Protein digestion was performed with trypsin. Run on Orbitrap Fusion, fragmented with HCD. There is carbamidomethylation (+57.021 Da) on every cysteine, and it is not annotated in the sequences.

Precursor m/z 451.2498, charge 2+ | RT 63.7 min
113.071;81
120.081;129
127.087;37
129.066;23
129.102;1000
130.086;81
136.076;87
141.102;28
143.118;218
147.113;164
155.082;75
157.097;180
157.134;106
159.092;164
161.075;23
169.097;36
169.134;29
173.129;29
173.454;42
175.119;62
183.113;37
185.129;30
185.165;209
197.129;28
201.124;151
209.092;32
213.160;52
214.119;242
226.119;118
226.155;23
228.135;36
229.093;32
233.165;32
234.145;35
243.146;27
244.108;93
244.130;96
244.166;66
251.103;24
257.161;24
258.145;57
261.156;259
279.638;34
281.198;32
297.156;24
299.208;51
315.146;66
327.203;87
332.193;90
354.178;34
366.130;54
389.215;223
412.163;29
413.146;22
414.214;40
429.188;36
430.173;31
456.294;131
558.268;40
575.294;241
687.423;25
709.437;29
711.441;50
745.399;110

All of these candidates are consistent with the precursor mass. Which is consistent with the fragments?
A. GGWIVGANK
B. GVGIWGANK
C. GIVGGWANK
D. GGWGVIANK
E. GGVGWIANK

B fits best. For the b and y ions, the match counts are 5 for A, 9 for B, 5 for C, 3 for D and 4 for E.

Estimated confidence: 99%
Assignments: a2 at 129.102; y2 at 261.156; b3 at 214.119; y5 at 575.294; y4 at 389.215; b2 at 157.097; Imm-W at 159.092; y1 at 147.113; y7 at 745.399; y2-NH3 at 244.130; int. WG at 244.108; y3 at 332.193; b4 at 327.203; y1-NH3 at 130.086; int. WGA at 315.146; a4 at 299.208; y5-NH3 at 558.268; int. GIWG at 414.214; int. WGAN at 429.188; y5-NH3^2+ at 279.638; y2-H2O at 243.146; int. GA at 129.066